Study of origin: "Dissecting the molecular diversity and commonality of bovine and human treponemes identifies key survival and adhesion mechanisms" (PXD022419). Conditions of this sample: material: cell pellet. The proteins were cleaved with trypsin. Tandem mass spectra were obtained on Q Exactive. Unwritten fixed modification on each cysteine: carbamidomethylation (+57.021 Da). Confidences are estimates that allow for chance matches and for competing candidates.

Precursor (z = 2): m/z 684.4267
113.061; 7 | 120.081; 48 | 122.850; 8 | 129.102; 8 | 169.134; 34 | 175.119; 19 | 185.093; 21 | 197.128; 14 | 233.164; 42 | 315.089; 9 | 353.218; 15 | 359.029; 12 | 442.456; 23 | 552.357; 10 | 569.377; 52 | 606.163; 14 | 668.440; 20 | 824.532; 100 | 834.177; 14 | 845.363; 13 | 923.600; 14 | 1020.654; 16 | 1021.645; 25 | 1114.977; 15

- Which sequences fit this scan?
  1. IFSPVGVVPAIIR, 99%

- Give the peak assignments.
  * 175.119 = y1+
* 569.377 = y5+
* 668.440 = y6+
* 824.532 = y8+
* 923.600 = y9+
* 1020.654 = y10+
* 552.357 = y5-NH3+
* 233.164 = a2+
* 169.134 = PV-CO internal
* 185.093 = SP internal
* 197.128 = PV internal
* 353.218 = PVGV internal
* 120.081 = Imm-F